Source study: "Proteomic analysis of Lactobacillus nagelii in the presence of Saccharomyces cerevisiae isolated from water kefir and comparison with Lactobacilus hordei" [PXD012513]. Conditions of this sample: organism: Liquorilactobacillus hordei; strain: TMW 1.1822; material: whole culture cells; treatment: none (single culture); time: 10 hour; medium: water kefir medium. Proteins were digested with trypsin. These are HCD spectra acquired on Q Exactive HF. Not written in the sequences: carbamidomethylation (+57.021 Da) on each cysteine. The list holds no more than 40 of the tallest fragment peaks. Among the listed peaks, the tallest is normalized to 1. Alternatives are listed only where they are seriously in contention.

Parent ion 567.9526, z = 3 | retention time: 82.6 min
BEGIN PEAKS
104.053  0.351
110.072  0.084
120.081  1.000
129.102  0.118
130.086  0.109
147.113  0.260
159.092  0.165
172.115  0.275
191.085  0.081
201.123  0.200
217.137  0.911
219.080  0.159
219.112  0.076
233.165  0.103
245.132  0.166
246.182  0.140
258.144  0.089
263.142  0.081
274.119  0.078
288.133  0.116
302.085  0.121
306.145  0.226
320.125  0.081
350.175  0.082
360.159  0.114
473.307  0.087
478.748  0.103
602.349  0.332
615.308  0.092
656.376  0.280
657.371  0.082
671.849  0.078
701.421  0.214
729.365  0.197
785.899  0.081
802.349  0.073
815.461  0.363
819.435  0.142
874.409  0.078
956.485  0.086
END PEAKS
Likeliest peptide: MLDIWSHYPNVAQK
Confidence: 0.99
Matched intensity: 47%
Cleavages seen: 8 of 13
Species: Liquorilactobacillus hordei
Observed mass: 1700.836 Da
Order not shown by the fragments: W5-S6, P9-Q13
Explained peaks: 147.113: y1; 656.376: y6; 819.435: y7; 956.485: y8; 478.748: y8^2; 615.308: y10^2; 671.849: y11^2; 729.365: y12^2; 785.899: y13^2; 245.132: b2; 360.159: b3; 129.102: y1-H2O; 130.086: y1-NH3; 258.144: y2-NH3; 217.137: a2; 274.119: WS internal; 104.053: imm M; 110.072: imm H; 159.092: imm W
Likely co-fragmented peptide: DGFNVENIVK, 2+, precursor 567.79. Ions: 246.182: y2; 320.125: b3; 473.307: y4; 602.349: y5; 701.421: y6; 815.461: y7